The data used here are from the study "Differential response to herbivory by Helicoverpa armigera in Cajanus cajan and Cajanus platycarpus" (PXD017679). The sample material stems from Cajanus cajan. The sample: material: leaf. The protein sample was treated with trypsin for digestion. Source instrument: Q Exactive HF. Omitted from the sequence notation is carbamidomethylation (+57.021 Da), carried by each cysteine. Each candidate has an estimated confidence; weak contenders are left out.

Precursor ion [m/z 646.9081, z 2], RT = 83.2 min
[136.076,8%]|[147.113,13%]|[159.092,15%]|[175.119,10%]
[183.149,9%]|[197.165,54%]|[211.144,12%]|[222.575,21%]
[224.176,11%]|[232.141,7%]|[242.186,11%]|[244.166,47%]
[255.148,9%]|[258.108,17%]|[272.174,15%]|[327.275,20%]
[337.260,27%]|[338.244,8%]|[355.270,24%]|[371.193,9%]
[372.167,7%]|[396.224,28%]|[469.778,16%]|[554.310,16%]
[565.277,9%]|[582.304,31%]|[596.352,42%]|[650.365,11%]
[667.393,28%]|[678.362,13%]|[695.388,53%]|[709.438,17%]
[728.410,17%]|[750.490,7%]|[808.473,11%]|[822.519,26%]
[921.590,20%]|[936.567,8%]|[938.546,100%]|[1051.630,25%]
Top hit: KIIPLGQWLPK
Est. probability: 99%
Close rivals: none
PTMs: none
Theoretical neutral mass: 1291.8016 Da
Bond coverage: 7 of 10
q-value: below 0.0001
Protein match: Gamma carbonic anhydrase-like 2, mitochondrial (KK1_033351, A0A151RRH1)
Neutral mass: 1291.802 Da
Matched peaks:
mz,ion
147.11,y1
159.09,imm W
183.15,internal IP-CO
211.14,internal IP
224.18,b2-H2O
242.19,b2
244.17,y2
327.28,a3
337.26,b3-H2O
338.24,b3-NH3
355.27,b3
372.17,internal GQW
396.22,internal PLGQ
469.78,y8 2+
582.30,internal PLGQW
695.39,internal PLGQWL
728.41,y6
750.49,b7
936.57,b8
938.55,y8
1051.63,y9